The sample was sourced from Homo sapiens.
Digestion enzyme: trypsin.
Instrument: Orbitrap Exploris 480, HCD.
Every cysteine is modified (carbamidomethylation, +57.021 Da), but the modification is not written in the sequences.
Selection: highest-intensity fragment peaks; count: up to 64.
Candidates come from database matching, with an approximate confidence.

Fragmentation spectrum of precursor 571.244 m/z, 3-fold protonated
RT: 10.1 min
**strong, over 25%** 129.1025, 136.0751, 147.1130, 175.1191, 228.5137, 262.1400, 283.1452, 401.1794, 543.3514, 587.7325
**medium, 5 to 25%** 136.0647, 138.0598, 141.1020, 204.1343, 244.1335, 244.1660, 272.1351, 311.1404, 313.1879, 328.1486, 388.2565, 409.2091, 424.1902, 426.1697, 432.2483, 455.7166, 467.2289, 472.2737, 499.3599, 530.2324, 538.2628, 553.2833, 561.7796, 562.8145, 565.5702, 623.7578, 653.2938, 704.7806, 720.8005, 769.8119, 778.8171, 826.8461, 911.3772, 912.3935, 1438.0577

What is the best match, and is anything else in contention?
RDREEDEEDAYER, 0.99

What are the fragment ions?
175.1191 → y1
587.7325 → b9++
136.0751 → imm(Y)
401.1794 → b6++
565.5702 → precursor-NH3+++
769.8119 → y12-NH3++
538.2628 → y4
704.7806 → b11++
272.1351 → b2
653.2938 → y5
467.2289 → y3
911.3772 → y7
912.3935 → b7-H2O
720.8005 → y11++

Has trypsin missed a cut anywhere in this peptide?
Cleavage was missed after R1 and R3, for a total of 2.

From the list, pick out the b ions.
b2, b6, b9 and b11.

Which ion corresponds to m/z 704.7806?
The peak at m/z 704.7806 is assigned to b11++, which represents the first 11 residues (RDREEDEEDAY), charge 2+.

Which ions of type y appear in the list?
y1, y3, y4, y5, y7 and y11.